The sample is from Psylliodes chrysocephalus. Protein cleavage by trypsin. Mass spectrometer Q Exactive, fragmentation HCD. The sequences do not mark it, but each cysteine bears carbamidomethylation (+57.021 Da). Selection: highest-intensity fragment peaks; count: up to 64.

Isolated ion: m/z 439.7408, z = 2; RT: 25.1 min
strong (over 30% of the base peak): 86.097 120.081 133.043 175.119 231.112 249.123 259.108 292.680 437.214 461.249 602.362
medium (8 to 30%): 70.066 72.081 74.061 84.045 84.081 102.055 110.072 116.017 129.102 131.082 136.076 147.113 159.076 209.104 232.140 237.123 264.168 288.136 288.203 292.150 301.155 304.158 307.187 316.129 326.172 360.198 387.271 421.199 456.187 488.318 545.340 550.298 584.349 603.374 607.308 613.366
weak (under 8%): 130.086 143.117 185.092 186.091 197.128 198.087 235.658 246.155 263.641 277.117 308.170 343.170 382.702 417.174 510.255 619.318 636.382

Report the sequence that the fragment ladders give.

The precursor at m/z 439.7408, charge 2+, has a neutral mass of 877.467 Da.

From the C-terminus, the y series, with water plus one proton (19.018) as its origin:
y1 175.119: +156.101 = R
y2 288.203: +113.084 = L/I
y3 387.271: +99.068 = V
y4 488.318: +101.047 = T
y5 545.340: +57.022 = G
y6 602.362: +57.022 = G
Going from the last y ion to the whole peptide (MH+): 276.11 = possibly E + F (order not shown)

From these steps alone: (276.11 Da)GGTVLR. Leu and Ile weigh the same, so both are written L.

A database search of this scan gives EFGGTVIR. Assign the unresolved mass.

The gap of 276.11 is EF, calculated 276.111.
Its calculated mass is 877.466 Da, and the precursor gives 877.467.

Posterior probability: 99%
What each peak is: 72.081: imm. V; 74.061: imm. T; 84.045: imm. E-H2O; 86.097: imm. L/I; 102.055: a1; 120.081: imm. F; 131.082: int(GT-CO); 159.076: int(GT); 175.119: y1; 235.658: y4-H2O++; 249.123: a2; 259.108: b2-H2O; 264.168: y5-H2O++; 277.117: b2; 288.203: y2; 292.680: y6-H2O++; 316.129: b3-H2O; 387.271: y3; 488.318: y4; 545.340: y5; 584.349: y6-H2O; 602.362: y6